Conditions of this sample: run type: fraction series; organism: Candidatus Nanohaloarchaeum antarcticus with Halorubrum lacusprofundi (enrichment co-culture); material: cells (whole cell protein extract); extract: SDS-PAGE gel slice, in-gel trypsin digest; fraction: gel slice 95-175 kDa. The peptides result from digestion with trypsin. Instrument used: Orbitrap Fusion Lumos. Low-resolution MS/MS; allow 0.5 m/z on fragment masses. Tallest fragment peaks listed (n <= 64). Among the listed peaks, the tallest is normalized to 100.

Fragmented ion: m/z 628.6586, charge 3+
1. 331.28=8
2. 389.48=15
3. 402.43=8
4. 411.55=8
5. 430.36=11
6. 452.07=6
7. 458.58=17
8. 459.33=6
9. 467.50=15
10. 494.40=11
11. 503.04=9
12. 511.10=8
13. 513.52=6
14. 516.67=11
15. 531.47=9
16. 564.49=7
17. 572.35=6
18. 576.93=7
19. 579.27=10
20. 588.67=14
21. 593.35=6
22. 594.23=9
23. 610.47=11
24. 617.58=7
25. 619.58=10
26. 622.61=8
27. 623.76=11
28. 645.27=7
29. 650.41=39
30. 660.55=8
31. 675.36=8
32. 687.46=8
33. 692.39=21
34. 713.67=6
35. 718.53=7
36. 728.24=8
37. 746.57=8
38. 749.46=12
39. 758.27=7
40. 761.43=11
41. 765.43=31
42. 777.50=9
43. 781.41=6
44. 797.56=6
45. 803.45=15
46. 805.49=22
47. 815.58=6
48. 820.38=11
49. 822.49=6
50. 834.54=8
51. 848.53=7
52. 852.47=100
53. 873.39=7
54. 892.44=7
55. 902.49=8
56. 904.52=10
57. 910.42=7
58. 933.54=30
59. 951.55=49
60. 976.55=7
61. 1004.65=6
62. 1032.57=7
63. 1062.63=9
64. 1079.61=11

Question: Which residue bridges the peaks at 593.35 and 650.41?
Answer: The spacing comes out at 57.06. That corresponds to glycine (G), residue mass 57.02.

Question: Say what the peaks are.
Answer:
  331.28 y3 +VGR
  430.36 y4 +V
  593.35 y5 +Y
  650.41 y6 +G
  765.43 y7 +D
  852.47 y8 +S
  951.55 y9 +V
  1079.61 y10 +Q
  692.39 b5
  805.49 b6 +L
  933.54 b7 +Q
  1032.57 b8 +V
  728.24 b12(2+)
  531.47 y10-18(2+)
  675.36 b5-17
  467.50 b7(2+) or y9-18(2+)
  777.50 b13(2+) or a6

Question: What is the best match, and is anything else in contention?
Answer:
* RKDYELQVSDGYVVGR, probability 0.99

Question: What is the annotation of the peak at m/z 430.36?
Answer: m/z 430.36 is assigned as y4, that is, the last 4 residues (VVGR), charge 1+.

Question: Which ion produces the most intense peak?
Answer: The peak at m/z 852.47 is y8: the last 8 residues (SDGYVVGR), charge 1+.